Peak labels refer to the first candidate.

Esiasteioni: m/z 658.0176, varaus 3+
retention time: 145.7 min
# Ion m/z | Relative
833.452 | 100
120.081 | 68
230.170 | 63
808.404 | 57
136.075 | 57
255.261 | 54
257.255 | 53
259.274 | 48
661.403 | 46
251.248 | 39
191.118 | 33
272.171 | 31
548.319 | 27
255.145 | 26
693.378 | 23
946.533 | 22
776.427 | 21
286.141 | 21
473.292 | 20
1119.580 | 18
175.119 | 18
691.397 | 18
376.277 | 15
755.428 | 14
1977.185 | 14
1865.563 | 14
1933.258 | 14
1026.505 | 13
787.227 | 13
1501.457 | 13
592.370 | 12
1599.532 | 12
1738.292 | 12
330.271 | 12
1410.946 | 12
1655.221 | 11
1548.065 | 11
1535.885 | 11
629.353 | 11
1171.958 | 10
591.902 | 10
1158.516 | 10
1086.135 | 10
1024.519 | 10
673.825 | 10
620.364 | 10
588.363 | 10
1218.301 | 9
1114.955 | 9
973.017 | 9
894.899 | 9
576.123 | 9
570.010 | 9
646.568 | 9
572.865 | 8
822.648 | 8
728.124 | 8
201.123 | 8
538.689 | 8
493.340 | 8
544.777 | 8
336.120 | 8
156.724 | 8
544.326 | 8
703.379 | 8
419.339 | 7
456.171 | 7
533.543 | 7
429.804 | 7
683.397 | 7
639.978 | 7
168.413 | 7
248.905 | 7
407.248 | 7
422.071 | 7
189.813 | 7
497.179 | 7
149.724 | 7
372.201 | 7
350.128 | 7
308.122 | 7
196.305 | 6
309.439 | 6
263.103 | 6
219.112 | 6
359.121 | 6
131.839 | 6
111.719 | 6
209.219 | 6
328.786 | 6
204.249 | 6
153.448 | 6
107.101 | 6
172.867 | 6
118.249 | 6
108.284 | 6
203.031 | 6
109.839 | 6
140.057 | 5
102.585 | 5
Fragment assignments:
175.119 y1
272.171 y2
548.319 y4
661.403 y5
776.427 y6
833.452 y7
946.533 y8
219.112 b2
691.397 b4
1026.505 b7
255.145 y2-NH3
191.118 a2
286.141 internal GDI
336.120 internal YGD
620.364 internal FDK(+229.16)
693.378 internal DK(+229.16)YG
120.081 immonium F
136.075 immonium Y
230.170 intact tag
Proposed sequence: AFDK(+229.16)YGDIGDIYIPR 0.99
Mods: a TMT 6/10/11-plex tag on K4
Chemical formula: C89[13C]4H139N20[15N]O26
Theoretical neutral mass: 1971.0305 Da
Precursor error: +0.3 ppm
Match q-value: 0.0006
Protein match: Splicing factor, arginine/serine-rich 2 (MGAL_10B030242, A0A8B6D9Q5)
Taxon: Mytilus galloprovincialis
Residues the ladder does not order: A1-F2, D3-K4, Y5-D7, Y12-I13

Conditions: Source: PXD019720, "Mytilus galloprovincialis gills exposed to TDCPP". Organism of origin: Mytilus galloprovincialis. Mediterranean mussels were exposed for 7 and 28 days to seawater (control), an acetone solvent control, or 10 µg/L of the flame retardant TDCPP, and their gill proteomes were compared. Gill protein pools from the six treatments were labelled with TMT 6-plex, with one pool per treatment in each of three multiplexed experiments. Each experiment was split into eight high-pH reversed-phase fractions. Recorded for this sample: run type: fraction series; material: gills; mixed conditions: control, solvent control (acetone) and TDCPP 10 µg/L at 7 and 28 days; extract: high pH reversed-phase peptide fraction; fraction: fraction 4. Proteins were cut into peptides with trypsin. Spectrometer: LTQ Orbitrap Elite.